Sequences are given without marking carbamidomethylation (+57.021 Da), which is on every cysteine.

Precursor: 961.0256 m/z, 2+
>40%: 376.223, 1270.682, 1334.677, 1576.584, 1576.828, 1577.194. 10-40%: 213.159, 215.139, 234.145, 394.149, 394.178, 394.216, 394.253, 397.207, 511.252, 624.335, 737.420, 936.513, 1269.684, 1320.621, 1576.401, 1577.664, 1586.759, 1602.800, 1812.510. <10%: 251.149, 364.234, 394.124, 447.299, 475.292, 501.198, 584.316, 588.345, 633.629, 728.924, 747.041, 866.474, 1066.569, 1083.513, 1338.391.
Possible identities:
1. VLYVIPFSM[Oxidation]GPIGSPLSK | probable, 90%
Elemental formula: C91H145N19O24S | Calculated monoisotopic mass: 1920.0431 Da | Precursor mass error: -3.3 ppm | Intensity explained: 17% | Precursor neutral mass: 1920.037 Da | Order taken from the database: V1-L2, I5-M9, G10-L16, S17-K18
Assignments:
213.159,b2
234.145,y2
376.223,b3
447.299,a4
475.292,b4
1066.569,b9
1269.684,y13-64
Probable second peptide in the scan: LTSENFELLHINQDYEAQILNYSK (3+), giving b2 215.139, y3 397.207, y4 511.252, y5 624.335, y6 737.420, y8 936.513

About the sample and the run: The sample is from Schistosoma mansoni. The sample: material: esophageal fragment of adult worm; time: adult, 45 days after mouse infection. Proteolytic enzyme: trypsin. Source instrument: Q Exactive HF.